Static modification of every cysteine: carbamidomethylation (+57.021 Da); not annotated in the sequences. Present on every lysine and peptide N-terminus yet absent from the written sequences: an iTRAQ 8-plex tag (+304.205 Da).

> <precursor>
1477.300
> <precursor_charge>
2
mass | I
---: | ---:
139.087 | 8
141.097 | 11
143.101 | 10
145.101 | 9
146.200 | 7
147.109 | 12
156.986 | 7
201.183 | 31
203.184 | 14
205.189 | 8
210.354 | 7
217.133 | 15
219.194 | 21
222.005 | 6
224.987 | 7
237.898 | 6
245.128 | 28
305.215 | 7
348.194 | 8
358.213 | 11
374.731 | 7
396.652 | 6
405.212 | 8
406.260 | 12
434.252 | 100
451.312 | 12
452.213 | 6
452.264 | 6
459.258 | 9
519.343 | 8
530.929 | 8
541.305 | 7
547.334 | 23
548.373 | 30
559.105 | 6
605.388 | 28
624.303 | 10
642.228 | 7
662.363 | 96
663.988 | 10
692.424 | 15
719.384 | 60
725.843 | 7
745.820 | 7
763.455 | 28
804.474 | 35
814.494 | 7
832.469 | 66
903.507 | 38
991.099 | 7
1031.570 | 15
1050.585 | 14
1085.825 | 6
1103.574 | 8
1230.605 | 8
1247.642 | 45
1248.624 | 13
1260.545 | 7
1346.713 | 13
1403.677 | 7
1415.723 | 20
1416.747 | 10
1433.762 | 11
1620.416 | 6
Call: ELDGLAQTDVSLPFITADASGPK
Est. probability: 0.99
Modifications: only the fixed ones
Elemental formula: C117[13C]14H213N31[15N]2O43
Calculated mass: 2952.5905 Da
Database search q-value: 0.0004
Protein: Heat shock protein 70 (PTTT1_LOCUS3339, A0A8J9X113)
Taxon: Phaeodactylum tricornutum
Measured neutral mass: 2952.585 Da
Residues the ladder does not order: T8-D9, L12-I15, T16-D18
Fragment ions:
451.312  y1
548.373  y2
605.388  y3
692.424  y4
763.455  y5
1050.585  y8
434.252  b1
547.334  b2
662.363  b3
719.384  b4
832.469  b5
903.507  b6
1031.570  b7
1247.642  b9
1346.713  b10
1433.762  b11
1230.605  b9-NH3
1415.723  b11-H2O
406.260  a1
519.343  a2
804.474  a5
217.133  int(PF-CO)
245.128  int(PF)
358.213  int(LPF)
459.258  int(PFIT)

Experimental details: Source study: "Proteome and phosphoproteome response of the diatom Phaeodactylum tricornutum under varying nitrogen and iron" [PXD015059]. The sample originates from Phaeodactylum tricornutum. Sample conditions: material: cells. Cleaved with trypsin. Measurements were performed with LTQ Orbitrap Velos as the instrument.